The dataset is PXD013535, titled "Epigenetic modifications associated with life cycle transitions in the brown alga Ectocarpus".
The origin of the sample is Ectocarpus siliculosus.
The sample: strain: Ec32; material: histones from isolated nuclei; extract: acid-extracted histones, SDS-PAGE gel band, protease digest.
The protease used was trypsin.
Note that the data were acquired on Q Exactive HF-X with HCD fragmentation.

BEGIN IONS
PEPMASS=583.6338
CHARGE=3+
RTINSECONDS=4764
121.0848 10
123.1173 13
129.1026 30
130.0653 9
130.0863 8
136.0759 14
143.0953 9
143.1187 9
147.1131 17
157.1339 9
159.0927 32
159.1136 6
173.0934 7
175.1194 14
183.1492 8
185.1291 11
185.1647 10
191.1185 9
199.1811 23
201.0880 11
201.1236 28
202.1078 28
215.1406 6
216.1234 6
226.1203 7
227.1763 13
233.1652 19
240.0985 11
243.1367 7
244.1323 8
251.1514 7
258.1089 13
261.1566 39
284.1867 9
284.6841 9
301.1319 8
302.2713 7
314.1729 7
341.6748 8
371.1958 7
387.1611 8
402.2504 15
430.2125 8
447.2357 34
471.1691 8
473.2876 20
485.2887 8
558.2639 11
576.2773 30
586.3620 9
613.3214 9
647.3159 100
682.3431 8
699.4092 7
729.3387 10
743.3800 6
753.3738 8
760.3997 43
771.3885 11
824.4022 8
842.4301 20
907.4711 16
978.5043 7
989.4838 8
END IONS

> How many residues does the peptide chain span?
Peptide length = 15 residues.

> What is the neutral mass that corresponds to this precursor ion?
A neutral mass of 1747.880 Da follows from (m/z − 1.00728) × 3.

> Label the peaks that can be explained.
147.1131: y1
261.1566: y2
447.2357: y3
576.2773: y4
647.3159: y5
760.3997: y6
907.4711: y7
978.5043: y8
227.1763: b2
613.3214: b5
771.3885: b7
842.4301: b8
989.4838: b9
129.1026: y1-H2O
130.0863: y1-NH3
244.1323: y2-NH3
430.2125: y3-NH3
558.2639: y4-H2O
743.3800: y6-NH3
682.3431: b6-H2O
753.3738: b7-H2O
199.1811: a2
157.1339: int(IA-CO)
173.0934: int(AE-CO)
185.1291: int(IA)
201.0880: int(AE)
215.1406: int(LE-CO)
240.0985: int(EQ-H2O)
243.1367: int(LE)
258.1089: int(EQ)
301.1319: int(WN)
314.1729: int(IAE)
371.1958: int(LEQ)
159.0927: imm(W)

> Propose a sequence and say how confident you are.
LLEQESAAFIAEWNK, probability 99%

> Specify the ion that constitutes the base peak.
Peak m/z 647.3159 -> y5: the last 5 residues (AEWNK), charge 1+.